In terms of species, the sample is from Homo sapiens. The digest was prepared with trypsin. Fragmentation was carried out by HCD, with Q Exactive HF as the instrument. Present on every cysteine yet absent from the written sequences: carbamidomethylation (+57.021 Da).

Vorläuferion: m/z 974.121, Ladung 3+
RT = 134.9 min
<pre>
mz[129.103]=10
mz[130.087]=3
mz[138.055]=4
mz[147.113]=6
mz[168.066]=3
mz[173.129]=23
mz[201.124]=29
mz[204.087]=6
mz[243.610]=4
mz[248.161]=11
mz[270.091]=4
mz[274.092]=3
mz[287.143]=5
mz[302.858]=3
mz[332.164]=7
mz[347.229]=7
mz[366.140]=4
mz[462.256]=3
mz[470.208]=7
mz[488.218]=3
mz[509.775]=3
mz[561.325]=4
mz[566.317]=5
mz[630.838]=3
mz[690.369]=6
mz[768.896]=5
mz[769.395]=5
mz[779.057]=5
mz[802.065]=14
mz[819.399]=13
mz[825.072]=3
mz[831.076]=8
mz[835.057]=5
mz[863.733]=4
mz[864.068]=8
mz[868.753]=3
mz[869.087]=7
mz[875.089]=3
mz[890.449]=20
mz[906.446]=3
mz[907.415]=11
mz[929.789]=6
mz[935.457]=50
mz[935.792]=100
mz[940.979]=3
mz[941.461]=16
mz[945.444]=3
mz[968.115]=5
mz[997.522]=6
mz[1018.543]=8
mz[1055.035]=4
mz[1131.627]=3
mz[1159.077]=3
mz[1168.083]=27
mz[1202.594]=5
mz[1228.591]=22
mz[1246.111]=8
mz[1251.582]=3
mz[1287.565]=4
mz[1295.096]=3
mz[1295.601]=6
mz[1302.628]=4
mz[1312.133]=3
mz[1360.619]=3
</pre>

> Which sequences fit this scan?
SLMSS[Phospho]PEDLTKDFEELKAEEVDVTK (99%)

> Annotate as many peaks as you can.
201.124 (b2); 1168.083 (y20^2); 173.129 (a2); 890.449 (y8); 941.461 (parent-H3PO4^3); 907.415 (y23^3); 248.161 (y2); 129.103 (y1-H2O); 1246.111 (y22-H3PO4^2); 1018.543 (y9); 864.068 (y22^3 13C); 347.229 (y3); 332.164 (b3); 997.522 (y17^2); 1295.601 (y22^2 13C); 147.113 (y1); 690.369 (y6); 769.395 (y13^2 13C); 968.115 (parent-H2O^3); 1202.594 (y21-H3PO4^2); 566.317 (y10^2); 768.896 (y13^2); 1055.035 (y18^2); 561.325 (y5); 1287.565 (b22^2); 863.733 (y22^3); 940.979 (y16^2); 1295.096 (y22^2); 1251.582 (y21^2); 509.775 (y9^2); 1360.619 (y23^2); 130.087 (y1-NH3); 1159.077 (y20-H2O^2); 488.218 (b5-H3PO4); 1131.627 (y10); 630.838 (y11^2); 462.256 (y4)